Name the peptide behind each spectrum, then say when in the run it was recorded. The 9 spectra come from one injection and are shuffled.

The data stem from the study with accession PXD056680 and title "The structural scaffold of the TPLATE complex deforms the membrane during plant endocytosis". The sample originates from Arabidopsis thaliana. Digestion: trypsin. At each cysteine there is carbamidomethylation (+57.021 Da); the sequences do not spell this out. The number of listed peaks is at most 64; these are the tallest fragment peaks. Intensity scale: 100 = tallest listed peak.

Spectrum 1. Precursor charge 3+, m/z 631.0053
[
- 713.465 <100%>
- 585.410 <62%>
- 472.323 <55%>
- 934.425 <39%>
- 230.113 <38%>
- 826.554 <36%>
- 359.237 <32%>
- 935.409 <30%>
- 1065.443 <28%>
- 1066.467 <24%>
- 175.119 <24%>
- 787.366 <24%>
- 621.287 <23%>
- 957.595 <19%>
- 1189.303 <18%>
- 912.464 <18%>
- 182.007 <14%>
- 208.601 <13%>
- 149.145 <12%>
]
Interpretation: TQIYDPSEMIQIIAIR
Reliability: 0.99
Assigned peaks:
713.465	y6
585.410	y5
472.323	y4
934.425	b8
230.113	b2
826.554	y7
359.237	y3
1065.443	b9
175.119	y1
787.366	b7-H2O
621.287	b5
957.595	y8
Eluted at 121.1 min

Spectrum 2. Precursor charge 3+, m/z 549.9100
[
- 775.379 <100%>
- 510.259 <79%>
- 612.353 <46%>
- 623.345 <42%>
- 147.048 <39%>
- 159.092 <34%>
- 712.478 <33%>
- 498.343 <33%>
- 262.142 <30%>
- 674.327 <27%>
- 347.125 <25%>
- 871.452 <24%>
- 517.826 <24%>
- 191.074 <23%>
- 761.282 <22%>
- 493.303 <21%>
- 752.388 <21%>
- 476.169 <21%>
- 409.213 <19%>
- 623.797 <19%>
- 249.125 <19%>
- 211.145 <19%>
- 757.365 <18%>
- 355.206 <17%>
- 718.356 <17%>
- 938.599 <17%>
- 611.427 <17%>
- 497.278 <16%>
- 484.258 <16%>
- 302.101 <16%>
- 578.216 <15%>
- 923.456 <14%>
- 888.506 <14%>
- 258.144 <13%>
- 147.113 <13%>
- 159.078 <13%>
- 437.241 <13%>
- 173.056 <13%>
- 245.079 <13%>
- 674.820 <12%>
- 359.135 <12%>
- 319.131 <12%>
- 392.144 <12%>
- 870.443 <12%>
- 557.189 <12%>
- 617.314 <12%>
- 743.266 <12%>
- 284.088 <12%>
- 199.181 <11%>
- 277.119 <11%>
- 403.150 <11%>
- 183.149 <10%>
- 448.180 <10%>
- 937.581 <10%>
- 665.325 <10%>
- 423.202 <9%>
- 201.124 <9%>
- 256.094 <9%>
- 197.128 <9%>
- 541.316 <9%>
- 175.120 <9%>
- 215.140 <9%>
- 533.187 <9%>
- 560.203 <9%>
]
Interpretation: FEDEGFGNEITFDK
Reliability: 0.99
Assigned peaks:
510.259	y4
623.345	y5
262.142	y2
752.388	y6
409.213	y3
249.125	a2
302.101	int. DEG
578.216	b5
923.456	y8
147.113	y1
392.144	b3
284.088	int. DEG-H2O
277.119	b2
560.203	b5-H2O
Eluted at 87.0 min

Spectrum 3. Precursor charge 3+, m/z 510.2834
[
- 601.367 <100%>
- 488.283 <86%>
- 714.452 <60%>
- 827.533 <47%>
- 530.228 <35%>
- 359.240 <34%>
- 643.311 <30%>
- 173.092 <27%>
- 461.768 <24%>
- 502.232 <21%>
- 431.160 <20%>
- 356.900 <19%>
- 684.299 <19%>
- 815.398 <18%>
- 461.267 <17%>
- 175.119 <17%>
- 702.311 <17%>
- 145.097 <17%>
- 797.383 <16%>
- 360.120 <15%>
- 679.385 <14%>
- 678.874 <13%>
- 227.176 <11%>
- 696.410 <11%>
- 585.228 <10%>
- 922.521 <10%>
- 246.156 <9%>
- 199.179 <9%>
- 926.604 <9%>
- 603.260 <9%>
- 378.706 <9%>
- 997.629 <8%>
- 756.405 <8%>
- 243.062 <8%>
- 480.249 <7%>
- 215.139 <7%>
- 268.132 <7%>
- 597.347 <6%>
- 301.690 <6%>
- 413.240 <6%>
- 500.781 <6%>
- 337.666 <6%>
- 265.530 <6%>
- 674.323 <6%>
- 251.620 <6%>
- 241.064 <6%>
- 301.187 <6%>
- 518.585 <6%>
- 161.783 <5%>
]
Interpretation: ATPDM[Oxidation]AVILLEIAR
Reliability: 0.98
Assigned peaks:
601.367	y5
488.283	y4
714.452	y6
827.533	y7
530.228	int. PDM[Oxidation]AV
359.240	y3
643.311	int. PDM[Oxidation]AVI
173.092	b2
431.160	int. PDM[Oxidation]A
684.299	b7-H2O
815.398	b8
175.119	y1
702.311	b7
145.097	a2
797.383	b8-H2O
360.120	int. PDM[Oxidation]
678.874	y12 2+
227.176	int. IL
585.228	b6-H2O
246.156	y2
199.179	int. IL-CO
926.604	y8
997.629	y9
301.187	y5 2+
Eluted at 105.8 min

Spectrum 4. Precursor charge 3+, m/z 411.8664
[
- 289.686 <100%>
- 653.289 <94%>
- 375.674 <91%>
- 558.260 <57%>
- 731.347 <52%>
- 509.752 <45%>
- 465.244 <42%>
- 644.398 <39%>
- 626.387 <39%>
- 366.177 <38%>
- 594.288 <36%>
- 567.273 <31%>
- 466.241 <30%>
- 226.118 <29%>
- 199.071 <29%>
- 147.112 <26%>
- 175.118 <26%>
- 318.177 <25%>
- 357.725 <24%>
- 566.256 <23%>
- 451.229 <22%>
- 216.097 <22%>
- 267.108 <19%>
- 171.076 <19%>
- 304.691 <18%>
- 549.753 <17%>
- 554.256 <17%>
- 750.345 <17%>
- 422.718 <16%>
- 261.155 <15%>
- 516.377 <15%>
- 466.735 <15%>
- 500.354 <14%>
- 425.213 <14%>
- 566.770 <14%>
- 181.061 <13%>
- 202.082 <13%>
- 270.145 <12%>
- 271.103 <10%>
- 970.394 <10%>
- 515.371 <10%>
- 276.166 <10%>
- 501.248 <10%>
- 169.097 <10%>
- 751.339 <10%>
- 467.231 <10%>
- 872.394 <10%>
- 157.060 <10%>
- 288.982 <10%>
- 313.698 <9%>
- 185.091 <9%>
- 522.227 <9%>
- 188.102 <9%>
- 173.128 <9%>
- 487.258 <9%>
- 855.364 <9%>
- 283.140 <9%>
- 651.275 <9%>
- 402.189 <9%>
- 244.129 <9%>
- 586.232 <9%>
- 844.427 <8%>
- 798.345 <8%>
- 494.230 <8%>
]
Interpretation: TNSSLHEFGNK
Reliability: 0.99
Assigned peaks:
558.260	y10-NH3 2+
731.347	y6
509.752	y9 2+
465.244	y4
366.177	y6 2+
594.288	y5
199.071	b2-NH3
147.112	y1
318.177	y3
216.097	b2
422.718	y7 2+
261.155	y2
425.213	int. SSLH
566.770	y10 2+
751.339	b7-H2O
188.102	a2
244.129	y2-NH3
844.427	y7
Eluted at 34.2 min

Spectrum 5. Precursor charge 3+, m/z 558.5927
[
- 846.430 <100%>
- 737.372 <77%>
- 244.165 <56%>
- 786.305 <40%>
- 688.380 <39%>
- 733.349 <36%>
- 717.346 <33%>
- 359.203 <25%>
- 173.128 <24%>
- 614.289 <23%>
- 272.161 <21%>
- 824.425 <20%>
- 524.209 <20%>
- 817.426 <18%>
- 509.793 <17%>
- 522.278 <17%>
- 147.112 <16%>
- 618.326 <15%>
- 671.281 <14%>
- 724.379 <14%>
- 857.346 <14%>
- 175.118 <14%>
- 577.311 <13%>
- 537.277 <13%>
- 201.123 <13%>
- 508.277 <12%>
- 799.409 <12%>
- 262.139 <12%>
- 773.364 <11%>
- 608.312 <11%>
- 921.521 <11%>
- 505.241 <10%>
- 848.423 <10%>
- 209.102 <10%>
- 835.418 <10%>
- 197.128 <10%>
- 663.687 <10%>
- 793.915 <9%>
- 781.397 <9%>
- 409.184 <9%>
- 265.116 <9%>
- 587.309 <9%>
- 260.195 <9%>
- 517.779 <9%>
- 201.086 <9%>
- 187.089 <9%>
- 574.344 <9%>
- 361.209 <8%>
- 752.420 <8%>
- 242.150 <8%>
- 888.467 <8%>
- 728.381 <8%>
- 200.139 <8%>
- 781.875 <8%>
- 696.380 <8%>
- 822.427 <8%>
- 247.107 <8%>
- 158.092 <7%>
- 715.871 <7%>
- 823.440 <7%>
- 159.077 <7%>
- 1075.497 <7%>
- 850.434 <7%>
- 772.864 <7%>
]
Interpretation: AHAEDFDAEEGELIK
Reliability: 0.99
Assigned peaks:
786.305	b7
688.380	y6
733.349	y13 2+
524.209	b5
817.426	y7
147.112	y1
671.281	b6
857.346	b8
799.409	y7-H2O
209.102	b2
409.184	b4
260.195	y2
888.467	y8
Eluted at 66.9 min

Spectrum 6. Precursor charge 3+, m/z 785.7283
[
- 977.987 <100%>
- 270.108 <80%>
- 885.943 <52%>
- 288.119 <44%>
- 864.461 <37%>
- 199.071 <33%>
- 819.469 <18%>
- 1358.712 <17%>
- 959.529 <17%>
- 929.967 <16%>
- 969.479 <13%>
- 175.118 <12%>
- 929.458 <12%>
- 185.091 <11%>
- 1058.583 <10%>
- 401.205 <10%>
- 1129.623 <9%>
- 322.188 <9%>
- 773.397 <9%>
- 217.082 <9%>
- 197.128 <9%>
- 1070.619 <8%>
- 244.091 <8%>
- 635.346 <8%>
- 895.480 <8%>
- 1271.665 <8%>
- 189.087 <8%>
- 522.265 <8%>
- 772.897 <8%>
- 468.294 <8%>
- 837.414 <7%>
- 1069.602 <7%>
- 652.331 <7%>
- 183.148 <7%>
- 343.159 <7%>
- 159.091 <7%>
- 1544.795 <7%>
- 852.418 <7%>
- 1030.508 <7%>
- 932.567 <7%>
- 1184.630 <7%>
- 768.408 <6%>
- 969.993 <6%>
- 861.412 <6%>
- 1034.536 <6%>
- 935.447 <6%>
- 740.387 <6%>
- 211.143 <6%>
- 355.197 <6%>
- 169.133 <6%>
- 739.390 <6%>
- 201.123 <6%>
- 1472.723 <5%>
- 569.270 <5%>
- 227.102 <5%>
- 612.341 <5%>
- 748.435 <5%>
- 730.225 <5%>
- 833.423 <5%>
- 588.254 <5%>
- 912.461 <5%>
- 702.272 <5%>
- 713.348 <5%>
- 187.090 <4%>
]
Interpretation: DTALPSPEWSSDHIALLAEFR
Reliability: 0.99
Assigned peaks:
977.987	y17 2+
270.108	b3-H2O
885.943	y15 2+
288.119	b3
199.071	b2-H2O
819.469	y7
1358.712	y12
929.967	y16 2+ M+1
969.479	y17-NH3 2+
175.118	y1
929.458	y16 2+
185.091	int. PS
401.205	b4
322.188	y2
773.397	y13 2+ M+1
217.082	b2
635.346	y5
1271.665	y11
189.087	a2
522.265	y4
772.897	y13 2+
837.414	y14 2+
1069.602	y9
183.148	int. LP-CO
159.091	imm(W)
1544.795	y13
932.567	y8
1184.630	y10
1034.536	y18 2+
211.143	int. LP
227.102	int. PE
748.435	y6
702.272	int. PEWSSD
Eluted at 114.0 min

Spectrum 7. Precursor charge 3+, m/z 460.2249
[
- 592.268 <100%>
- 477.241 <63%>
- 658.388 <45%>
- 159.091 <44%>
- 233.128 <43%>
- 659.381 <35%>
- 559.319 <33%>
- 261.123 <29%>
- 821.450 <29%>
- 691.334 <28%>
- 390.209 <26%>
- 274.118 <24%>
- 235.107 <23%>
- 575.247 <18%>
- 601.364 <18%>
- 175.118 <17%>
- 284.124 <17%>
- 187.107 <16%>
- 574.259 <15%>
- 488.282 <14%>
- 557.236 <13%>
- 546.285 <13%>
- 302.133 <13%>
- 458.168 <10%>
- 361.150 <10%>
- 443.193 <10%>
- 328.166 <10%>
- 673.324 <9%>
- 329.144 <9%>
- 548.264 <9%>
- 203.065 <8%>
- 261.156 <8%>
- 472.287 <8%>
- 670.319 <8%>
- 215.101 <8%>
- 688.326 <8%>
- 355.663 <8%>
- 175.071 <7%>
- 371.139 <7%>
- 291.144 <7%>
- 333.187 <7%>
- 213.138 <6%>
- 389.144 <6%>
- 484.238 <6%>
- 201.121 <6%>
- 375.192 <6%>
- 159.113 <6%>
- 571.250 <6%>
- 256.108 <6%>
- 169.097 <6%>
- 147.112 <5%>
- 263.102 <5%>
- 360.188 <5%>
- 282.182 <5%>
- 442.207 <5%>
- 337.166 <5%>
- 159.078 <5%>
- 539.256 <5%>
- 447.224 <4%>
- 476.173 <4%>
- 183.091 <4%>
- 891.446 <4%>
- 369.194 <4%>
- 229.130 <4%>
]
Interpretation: VSDWSIVDSGSAR
Reliability: 0.99
Assigned peaks:
592.268	y6
477.241	y5
159.091	imm(W)
691.334	y7
390.209	y4
274.118	int. WS
575.247	b5
175.118	y1
284.124	b3-H2O
187.107	b2
574.259	y6-H2O
557.236	b5-H2O
302.133	b3
673.324	y7-H2O
203.065	int. SD
670.319	b6-H2O
215.101	int. VD
688.326	b6
175.071	int. SD-CO
333.187	y3
389.144	int. SDW
201.121	int. SI
159.113	a2
256.108	int. WS-H2O
169.097	b2-H2O
337.166	y7-H2O 2+
159.078	int. SA
476.173	int. SDWS
891.446	y9
229.130	y2-NH3
Eluted at 70.4 min

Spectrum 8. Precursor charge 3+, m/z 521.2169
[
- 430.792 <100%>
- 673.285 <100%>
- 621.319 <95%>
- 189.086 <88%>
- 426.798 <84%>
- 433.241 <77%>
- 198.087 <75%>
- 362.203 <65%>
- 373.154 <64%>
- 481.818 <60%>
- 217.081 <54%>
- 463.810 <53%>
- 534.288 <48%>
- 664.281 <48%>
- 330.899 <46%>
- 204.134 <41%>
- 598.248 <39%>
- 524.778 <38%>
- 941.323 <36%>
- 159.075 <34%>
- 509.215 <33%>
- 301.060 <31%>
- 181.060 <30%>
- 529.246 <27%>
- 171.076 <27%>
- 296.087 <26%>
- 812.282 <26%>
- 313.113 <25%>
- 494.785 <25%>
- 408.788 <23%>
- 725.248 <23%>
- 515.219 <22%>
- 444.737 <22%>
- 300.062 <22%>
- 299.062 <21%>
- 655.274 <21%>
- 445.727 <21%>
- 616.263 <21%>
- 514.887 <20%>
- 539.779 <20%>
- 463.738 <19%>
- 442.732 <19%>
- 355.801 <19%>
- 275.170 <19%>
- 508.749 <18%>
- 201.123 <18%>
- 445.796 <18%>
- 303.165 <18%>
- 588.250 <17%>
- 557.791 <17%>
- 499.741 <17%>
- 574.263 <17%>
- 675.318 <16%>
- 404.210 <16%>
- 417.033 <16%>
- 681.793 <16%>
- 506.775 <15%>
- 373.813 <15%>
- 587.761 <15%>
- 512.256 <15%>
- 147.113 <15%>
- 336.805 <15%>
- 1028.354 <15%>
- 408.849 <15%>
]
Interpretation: SENGHDDGESTASAGK
Reliability: 0.99
Assigned peaks:
673.285	y14 2+
621.319	y7
189.086	a2
433.241	y5
362.203	y4
217.081	b2
534.288	y6
664.281	y14-H2O 2+
204.134	y2
941.323	b9
812.282	b8
313.113	b3-H2O
515.219	precursor-H2O 3+
616.263	y13 2+
275.170	y3
147.113	y1
1028.354	b10
Eluted at 19.6 min

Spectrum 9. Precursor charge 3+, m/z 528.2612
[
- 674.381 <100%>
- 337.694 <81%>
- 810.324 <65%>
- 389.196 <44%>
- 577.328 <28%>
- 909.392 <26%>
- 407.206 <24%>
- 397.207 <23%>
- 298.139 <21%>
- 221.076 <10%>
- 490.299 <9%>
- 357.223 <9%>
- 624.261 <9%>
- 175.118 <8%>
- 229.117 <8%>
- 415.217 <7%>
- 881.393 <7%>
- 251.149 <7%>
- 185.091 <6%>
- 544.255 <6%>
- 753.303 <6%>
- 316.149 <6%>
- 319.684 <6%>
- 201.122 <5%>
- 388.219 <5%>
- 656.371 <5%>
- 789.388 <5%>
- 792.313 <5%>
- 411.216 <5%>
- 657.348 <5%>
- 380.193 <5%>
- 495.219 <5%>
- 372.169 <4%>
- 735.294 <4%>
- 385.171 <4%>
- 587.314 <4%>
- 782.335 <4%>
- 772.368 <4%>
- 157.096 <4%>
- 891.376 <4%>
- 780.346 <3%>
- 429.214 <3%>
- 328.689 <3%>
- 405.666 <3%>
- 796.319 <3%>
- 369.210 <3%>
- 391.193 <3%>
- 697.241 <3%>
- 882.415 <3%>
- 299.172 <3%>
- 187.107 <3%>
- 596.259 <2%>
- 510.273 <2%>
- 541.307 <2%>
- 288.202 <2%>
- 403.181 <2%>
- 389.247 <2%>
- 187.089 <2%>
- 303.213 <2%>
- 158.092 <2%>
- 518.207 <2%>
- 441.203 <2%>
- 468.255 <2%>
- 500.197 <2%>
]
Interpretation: LHEDEEGVPSTTLR
Reliability: 0.99
Assigned peaks:
674.381	y6
337.694	y6 2+
810.324	b7
577.328	y5
909.392	b8
490.299	y4
624.261	b5
175.118	y1
881.393	a8
251.149	b2
185.091	int. PS
753.303	b6
656.371	y6-H2O
792.313	b7-H2O
380.193	b3
495.219	b4
735.294	b6-H2O
157.096	int. GV
891.376	b8-H2O
328.689	y6-H2O 2+
405.666	b7 2+
288.202	y2
389.247	y3
158.092	y1-NH3
Eluted at 50.9 min